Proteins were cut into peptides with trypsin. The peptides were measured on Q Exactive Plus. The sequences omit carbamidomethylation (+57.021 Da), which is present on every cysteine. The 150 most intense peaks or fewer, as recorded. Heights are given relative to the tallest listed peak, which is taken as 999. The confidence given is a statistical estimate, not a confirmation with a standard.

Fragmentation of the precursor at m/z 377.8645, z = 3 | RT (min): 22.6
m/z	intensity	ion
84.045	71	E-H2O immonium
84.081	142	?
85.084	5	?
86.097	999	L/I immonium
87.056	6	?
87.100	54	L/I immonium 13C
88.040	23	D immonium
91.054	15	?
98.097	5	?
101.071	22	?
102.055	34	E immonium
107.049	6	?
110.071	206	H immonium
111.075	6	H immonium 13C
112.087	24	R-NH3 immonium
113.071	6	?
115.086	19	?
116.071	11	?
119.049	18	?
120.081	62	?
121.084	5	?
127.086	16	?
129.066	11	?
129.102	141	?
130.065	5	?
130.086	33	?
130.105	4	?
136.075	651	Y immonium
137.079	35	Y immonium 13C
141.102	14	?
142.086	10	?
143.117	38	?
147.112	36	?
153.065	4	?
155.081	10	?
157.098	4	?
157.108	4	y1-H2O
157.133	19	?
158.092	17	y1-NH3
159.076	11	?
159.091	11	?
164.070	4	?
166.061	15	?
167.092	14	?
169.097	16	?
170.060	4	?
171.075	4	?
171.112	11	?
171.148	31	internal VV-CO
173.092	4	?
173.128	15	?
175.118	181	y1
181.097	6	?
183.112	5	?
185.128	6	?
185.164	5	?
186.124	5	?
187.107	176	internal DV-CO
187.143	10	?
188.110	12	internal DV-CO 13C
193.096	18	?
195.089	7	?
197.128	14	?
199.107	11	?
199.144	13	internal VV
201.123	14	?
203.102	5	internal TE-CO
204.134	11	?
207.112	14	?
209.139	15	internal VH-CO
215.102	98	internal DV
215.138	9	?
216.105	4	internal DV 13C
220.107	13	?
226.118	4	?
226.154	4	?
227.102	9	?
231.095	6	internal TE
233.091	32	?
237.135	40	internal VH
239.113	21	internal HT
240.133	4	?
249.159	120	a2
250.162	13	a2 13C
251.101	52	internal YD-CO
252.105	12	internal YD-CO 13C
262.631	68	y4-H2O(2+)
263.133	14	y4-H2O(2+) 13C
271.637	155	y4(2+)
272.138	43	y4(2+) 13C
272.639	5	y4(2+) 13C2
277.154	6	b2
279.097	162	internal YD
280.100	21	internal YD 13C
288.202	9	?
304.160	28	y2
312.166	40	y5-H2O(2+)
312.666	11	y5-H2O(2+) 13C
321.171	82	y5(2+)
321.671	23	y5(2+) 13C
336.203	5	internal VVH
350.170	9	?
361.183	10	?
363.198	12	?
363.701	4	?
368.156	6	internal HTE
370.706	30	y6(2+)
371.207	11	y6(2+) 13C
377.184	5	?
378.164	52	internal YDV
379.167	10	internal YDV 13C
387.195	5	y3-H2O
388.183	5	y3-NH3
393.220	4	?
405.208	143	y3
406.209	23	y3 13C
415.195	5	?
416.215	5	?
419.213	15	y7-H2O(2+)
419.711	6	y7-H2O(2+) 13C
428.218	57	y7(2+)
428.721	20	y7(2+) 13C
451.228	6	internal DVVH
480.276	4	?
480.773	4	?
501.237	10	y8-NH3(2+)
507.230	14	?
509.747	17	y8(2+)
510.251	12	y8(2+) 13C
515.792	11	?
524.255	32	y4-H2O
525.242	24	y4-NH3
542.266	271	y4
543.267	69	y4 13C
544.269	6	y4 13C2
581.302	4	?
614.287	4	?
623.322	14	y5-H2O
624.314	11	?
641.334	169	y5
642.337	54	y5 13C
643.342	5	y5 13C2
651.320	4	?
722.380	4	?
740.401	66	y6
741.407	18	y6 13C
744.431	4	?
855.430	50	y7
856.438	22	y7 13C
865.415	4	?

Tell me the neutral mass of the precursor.
The value is 1130.572 Da, the product of (m/z − 1.00728) and 3.

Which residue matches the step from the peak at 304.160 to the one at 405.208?
The step is 101.048; threonine (T) has residue mass 101.048 and matches it.

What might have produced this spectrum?
LYDVVHTER - 99%